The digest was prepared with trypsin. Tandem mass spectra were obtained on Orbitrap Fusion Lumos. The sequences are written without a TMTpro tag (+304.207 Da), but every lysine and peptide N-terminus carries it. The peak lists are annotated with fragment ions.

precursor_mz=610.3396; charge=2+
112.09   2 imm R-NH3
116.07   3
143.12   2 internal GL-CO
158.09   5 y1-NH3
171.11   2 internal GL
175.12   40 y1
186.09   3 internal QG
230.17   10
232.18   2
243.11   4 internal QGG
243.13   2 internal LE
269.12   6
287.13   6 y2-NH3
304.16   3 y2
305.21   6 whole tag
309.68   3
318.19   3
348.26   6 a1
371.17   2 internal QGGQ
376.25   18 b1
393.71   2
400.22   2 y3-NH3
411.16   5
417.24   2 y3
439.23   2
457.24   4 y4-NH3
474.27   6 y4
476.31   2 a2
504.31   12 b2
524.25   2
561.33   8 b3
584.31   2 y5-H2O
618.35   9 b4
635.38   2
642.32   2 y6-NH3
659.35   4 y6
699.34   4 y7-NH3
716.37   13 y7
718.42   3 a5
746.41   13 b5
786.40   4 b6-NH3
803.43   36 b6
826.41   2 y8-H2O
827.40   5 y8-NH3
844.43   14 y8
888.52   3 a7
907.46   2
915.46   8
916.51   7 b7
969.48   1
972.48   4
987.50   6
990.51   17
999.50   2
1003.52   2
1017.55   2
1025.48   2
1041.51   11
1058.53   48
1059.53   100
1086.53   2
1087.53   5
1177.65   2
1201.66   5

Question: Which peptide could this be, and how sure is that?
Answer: AQGGQGLER
Confidence: 0.99

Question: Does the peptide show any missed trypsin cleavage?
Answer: Zero missed sites.